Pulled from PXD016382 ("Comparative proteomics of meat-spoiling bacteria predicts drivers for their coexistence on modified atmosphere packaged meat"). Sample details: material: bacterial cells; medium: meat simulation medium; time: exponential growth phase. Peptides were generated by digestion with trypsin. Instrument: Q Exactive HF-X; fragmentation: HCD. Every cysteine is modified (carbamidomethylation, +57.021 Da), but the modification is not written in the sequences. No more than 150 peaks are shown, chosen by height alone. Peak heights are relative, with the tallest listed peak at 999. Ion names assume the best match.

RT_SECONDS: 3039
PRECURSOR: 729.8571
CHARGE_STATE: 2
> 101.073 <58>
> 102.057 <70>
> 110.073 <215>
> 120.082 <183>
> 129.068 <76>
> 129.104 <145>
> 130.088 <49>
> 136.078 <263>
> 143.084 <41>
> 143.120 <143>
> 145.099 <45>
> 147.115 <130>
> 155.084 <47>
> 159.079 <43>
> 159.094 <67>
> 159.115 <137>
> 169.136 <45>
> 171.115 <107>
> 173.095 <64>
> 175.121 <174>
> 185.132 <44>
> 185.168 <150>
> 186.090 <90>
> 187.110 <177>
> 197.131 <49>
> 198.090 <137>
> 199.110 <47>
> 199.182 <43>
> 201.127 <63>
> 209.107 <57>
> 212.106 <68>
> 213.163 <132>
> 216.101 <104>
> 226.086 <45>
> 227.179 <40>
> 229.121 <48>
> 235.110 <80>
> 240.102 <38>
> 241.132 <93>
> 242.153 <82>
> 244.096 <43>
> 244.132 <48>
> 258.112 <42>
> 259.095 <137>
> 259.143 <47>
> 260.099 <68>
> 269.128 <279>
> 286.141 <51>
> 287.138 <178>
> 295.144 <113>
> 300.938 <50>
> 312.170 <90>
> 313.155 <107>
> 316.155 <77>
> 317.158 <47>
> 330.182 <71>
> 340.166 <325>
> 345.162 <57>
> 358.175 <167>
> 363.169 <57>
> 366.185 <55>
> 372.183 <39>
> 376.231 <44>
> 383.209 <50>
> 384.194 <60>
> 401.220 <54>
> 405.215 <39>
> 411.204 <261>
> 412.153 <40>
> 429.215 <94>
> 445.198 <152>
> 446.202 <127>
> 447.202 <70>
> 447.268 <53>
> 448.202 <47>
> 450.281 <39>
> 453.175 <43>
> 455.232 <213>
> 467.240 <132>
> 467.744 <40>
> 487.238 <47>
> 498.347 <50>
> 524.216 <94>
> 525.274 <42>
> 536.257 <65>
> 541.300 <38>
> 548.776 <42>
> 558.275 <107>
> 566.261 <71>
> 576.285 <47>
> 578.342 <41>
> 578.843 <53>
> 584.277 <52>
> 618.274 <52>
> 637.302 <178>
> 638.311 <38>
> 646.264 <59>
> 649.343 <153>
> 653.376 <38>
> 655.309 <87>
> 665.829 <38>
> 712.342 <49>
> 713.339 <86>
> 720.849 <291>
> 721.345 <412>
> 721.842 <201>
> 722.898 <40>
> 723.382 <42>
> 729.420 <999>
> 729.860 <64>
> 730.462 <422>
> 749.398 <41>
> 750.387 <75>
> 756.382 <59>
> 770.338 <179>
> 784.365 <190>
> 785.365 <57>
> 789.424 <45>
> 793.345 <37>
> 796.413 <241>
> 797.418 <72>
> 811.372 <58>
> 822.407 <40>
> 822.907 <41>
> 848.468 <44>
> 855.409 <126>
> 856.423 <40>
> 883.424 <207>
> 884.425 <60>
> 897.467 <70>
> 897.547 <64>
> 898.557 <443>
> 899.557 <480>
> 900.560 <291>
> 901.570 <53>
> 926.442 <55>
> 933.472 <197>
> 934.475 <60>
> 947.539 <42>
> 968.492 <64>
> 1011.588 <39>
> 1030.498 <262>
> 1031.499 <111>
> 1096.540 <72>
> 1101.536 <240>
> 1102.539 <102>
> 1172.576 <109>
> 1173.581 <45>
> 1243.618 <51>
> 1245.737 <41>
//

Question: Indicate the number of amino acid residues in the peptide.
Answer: Residues: 11.

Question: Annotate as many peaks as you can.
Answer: y1 +R (175.121) | y3 +TE (405.215) | y4 +M (536.257) | y5 +L (649.343) | y6 +F (796.413) | y7 +H (933.472) | y7++ (467.240) | y8 +Y (1096.540) | y8++ (548.776) | y9 +F (1243.618) | y10++ +S (665.829) | b2 +QS (216.101) | b3 +F (363.169) | y2-NH3 (287.138) | b2-H2O (198.090) | b3-H2O (345.162) | b6-NH3 (793.345) | a1 (101.073) | precursor-H2O++ (720.849) | precursor-NH3++ (721.345) | precursor++ (729.860) | int. FYH (448.202) | E immonium (102.057) | H immonium (110.073) | F immonium (120.082) | Y immonium (136.078) | y7++ 13C (467.744) | precursor-NH3++ 13C (721.842) | y6 13C (797.418) | y7 13C (934.475)

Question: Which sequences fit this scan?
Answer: QSFYHFLMTER, very high, 99%

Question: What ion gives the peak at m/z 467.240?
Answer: Peak at m/z 467.240, assigned y7++: the last 7 residues (HFLMTER), charge 2+.

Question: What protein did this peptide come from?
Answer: UPF0346 protein RAK27_17825 (RAK27_17825, A0AAW9JY04, Carnobacterium maltaromaticum), residues 3 to 13.